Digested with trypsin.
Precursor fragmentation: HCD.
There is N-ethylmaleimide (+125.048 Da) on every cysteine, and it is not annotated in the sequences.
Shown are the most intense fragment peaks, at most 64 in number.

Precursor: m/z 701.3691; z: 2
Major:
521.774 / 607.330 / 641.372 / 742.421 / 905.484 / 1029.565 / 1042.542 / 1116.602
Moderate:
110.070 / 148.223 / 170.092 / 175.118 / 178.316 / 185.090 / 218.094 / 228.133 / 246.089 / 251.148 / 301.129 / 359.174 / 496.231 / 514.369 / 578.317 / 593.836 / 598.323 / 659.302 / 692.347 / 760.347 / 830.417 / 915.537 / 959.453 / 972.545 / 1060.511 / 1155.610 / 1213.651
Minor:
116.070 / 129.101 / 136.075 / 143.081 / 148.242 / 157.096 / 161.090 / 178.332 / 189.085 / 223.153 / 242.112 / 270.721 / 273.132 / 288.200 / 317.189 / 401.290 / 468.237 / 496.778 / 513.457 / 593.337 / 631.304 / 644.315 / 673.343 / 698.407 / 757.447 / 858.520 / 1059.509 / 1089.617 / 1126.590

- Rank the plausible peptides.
  STPSGGGTQDLLLR
Confidence: 99%
Also possible: -

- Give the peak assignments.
  - 175.118: y1
- 288.200: y2
- 401.290: y3
- 514.369: y4
- 757.447: y6
- 858.520: y7
- 915.537: y8
- 972.545: y9
- 1029.565: y10
- 1116.602: y11
- 1213.651: y12
- 607.330: y12^2+
- 189.085: b2
- 598.323: y12-18^2+
- 161.090: a2
- 242.112: PSG internal

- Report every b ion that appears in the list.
  b2.

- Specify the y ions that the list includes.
  y1, y2, y3, y4, y6, y7, y8, y9, y10, y11 and y12.

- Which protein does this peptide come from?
  BY PROTMAP: gi|472585030|gb|EMS22596.1| oxysterol-binding protein [Rhodosporidium toruloides NP11] gi|647403349|emb|CDR49477.1| RHTO0S27e00518g1_1 [Rhodosporidium toruloides] (FGENESH: predicted gene_6.32, A0A0K3CBX3, Rhodotorula toruloides), residues 300 to 313.